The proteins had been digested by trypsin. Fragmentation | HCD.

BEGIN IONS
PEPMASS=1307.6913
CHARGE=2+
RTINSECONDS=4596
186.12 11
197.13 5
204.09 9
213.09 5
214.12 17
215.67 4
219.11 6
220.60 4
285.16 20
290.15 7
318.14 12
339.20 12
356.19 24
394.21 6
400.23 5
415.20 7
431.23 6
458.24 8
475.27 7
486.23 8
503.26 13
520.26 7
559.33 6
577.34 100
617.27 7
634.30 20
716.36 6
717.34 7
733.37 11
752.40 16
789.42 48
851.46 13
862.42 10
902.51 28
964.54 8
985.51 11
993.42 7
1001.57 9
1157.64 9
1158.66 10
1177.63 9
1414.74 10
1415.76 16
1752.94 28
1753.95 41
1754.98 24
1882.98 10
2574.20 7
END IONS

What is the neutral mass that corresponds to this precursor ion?
Neutral mass = 2 × (m/z − 1.00728) = 2613.368 Da.

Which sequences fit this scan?
NVAAFMVEPIQGEAGVVLPDPGYLK [0.99]

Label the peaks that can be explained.
577.34 (y5) | 789.42 (y7) | 902.51 (y8) | 1001.57 (y9) | 214.12 (b2) | 285.16 (b3) | 356.19 (b4) | 503.26 (b5) | 634.30 (b6) | 733.37 (b7) | 862.42 (b8) | 486.23 (b5-NH3) | 617.27 (b6-NH3) | 186.12 (a2) | 475.27 (a5) | 213.09 (PD internal) | 219.11 (AF internal) | 290.15 (AAF internal) | 318.14 (PGY internal) | 339.20 (PIQ internal) | 431.23 (PGYL internal)

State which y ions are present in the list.
y5, y7, y8 and y9.